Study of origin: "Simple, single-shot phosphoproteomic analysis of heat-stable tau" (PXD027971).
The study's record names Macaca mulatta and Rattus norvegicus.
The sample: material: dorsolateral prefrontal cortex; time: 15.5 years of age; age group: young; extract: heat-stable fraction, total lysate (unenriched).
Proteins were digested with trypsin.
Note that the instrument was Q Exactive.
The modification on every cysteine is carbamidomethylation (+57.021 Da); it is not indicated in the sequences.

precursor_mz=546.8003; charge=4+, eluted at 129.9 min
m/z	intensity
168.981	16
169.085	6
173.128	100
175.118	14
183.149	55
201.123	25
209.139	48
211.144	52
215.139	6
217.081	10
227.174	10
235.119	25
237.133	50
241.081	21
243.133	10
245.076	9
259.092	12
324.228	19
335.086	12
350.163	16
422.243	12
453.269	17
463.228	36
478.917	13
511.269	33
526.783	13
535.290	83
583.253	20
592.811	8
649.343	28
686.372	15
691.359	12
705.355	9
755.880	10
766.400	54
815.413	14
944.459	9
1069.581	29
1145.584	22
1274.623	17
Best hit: TVPLLEPHLDPEAAEQIRR
ID confidence: 90%
Other possibilities: -
Theoretical neutral mass: 2183.1699 Da | Error: +1.0 ppm | Cleavages seen: 7 of 18 | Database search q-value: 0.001 | Observed mass: 2183.172 Da | Termini: one end was not made by the enzyme | Stretches of unproven order: T1-V2, P3-E6, L9-D10, P11-E12, A13-R18
Matched peaks:
m/z 173.128: a(2)
m/z 535.290: y(9)²⁺
m/z 183.149: internal PL-CO
m/z 766.400: y(13)²⁺
m/z 211.144: internal PL
m/z 463.228: internal PHLD
m/z 511.269: y(13)³⁺
m/z 1069.581: y(9)
m/z 649.343: y(11)²⁺
m/z 235.119: internal PH
m/z 201.123: b(2)
m/z 324.228: internal PLL
m/z 453.269: internal PLLE
m/z 175.118: y(1)
m/z 478.917: y(12)³⁺
m/z 422.243: y(7)²⁺
m/z 227.174: internal LL
m/z 243.133: internal LE
m/z 215.139: internal LE-CO